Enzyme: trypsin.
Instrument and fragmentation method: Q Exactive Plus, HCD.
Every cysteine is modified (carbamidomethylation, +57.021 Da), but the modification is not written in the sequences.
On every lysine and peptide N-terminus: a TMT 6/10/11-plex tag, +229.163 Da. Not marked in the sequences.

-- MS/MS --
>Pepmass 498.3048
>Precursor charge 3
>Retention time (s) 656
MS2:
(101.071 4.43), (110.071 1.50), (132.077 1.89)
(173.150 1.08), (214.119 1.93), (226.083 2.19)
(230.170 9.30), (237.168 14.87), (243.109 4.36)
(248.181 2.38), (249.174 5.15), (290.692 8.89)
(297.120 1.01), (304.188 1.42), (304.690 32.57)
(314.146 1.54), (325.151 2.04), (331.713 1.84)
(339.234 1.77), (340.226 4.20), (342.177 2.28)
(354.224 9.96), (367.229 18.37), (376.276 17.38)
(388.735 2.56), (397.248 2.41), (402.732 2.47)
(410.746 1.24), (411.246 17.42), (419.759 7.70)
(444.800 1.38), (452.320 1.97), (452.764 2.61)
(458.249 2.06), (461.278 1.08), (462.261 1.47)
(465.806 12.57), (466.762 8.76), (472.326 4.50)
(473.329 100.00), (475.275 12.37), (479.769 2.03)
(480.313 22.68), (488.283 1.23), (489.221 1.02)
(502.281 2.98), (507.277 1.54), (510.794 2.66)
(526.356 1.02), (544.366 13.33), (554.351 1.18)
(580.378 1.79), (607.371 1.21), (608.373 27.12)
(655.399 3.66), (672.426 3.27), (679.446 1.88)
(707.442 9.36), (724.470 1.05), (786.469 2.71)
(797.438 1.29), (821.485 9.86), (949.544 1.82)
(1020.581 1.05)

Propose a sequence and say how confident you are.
{"HIQVNQAPK": "99%"}

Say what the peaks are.
376.276 y1, 473.329 y2, 237.168 y2^2, 544.366 y3, 672.426 y4, 786.469 y5, 367.229 b1, 480.313 b2, 608.373 b3, 304.690 b3^2, 707.442 b4, 354.224 b4^2, 821.485 b5, 411.246 b5^2, 949.544 b6, 475.275 b6^2, 1020.581 b7, 510.794 b7^2, 526.356 y3-H2O, 655.399 y4-NH3, 402.732 b5-NH3^2, 466.762 b6-NH3^2, 502.281 b7-NH3^2, 339.234 a1, 452.320 a2, 580.378 a3, 679.446 a4, 214.119 internal VN, 243.109 internal NQ, 314.146 internal NQA, 342.177 internal QVN, 101.071 Imm-Q, 110.071 Imm-H, 230.170 tag ion

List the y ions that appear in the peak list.
y1, y2, y3, y4 and y5.

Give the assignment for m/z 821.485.
m/z 821.485 is labelled b5, which refers to the first 5 residues (HIQVN), charge 1+.

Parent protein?
Large ribosomal subunit protein uL22 (CTHT_0067970, G0SGY1, Chaetomium thermophilum), residues 116 to 124.

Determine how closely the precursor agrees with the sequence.
The error is -0.1 ppm, given a calculated m/z of 498.3049.